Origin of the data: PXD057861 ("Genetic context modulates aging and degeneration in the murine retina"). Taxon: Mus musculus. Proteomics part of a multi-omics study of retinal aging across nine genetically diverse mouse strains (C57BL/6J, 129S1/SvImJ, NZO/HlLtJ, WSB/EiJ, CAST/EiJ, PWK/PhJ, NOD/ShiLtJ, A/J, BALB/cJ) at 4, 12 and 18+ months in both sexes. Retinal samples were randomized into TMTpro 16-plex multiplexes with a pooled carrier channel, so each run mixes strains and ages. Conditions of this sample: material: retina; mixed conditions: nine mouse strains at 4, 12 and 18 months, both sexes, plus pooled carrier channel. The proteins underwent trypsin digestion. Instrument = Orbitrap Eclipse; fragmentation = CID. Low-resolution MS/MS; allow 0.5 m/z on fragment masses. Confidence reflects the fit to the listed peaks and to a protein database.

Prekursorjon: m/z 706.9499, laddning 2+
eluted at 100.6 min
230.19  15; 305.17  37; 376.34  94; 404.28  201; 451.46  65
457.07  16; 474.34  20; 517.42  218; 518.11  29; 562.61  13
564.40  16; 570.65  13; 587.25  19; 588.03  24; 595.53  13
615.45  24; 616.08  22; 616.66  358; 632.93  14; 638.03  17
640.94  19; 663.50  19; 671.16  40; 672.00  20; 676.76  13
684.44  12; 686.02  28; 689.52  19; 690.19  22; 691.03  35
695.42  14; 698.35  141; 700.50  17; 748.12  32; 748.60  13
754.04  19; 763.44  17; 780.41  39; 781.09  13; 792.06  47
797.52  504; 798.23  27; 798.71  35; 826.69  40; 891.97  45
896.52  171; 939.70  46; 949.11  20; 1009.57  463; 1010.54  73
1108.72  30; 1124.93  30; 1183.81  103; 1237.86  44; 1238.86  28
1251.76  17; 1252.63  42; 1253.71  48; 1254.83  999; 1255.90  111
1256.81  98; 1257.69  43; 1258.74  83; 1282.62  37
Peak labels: y7 at 797.52, y9 at 1009.57, b3 at 616.66, b2 at 517.42, b1 at 404.28, y8 at 896.52, a1 at 376.34, b6 at 939.70, b5 at 826.69, y7-NH3 at 780.41, b8 at 1124.93
Peptide candidates:
* [+304.2071]-VLVPLLANNR - 99%
Calculated mass: 1411.8836 Da | Precursor mass error: +1.2 ppm | Share of listed intensity explained: 44% | Bond coverage: 6 of 9 | Observed mass: 1411.885 Da | Specificity: one end was not made by the enzyme | Order not shown by the fragments: P4-L5, A7-N8, N9-R10